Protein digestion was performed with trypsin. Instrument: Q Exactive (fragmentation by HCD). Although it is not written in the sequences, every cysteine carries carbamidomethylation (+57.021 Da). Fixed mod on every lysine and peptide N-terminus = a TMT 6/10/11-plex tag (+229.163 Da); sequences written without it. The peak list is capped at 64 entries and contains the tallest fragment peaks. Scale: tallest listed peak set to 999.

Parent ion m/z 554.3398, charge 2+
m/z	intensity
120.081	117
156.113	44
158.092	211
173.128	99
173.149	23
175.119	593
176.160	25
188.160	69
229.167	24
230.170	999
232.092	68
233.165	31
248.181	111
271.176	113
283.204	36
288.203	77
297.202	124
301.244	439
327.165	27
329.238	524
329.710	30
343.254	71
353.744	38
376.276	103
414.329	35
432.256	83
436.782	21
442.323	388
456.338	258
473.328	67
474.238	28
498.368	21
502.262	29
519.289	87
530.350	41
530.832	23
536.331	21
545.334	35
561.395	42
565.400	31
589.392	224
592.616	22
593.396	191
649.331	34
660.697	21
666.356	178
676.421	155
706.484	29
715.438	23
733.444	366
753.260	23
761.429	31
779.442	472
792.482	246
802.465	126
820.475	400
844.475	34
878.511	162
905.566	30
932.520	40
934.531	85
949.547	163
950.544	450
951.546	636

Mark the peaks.
  175.119 y1
  288.203 y2
  432.256 y4
  519.289 y5
  666.356 y6
  779.442 y7
  329.238 b1
  442.323 b2
  589.392 b3
  676.421 b4
  733.444 b5
  820.475 b6
  158.092 y1-NH3
  271.176 y2-NH3
  502.262 y5-NH3
  649.331 y6-NH3
  761.429 y7-H2O
  715.438 b5-H2O
  802.465 b6-H2O
  301.244 a1
  414.329 a2
  561.395 a3
  792.482 a6
  545.334 parent-H2O++
  232.092 SGS internal
  120.081 immonium F
  230.170 cleaved tag

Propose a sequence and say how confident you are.
VLFSGSLR
Chance of being right: 99%

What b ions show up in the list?
b1, b2, b3, b4, b5 and b6.

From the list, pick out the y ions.
y1, y2, y4, y5, y6 and y7.

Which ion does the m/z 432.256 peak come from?
Identity of m/z 432.256: y4 - the last 4 residues (GSLR), charge 1+.

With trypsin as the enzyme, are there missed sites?
Missed cleavages: none.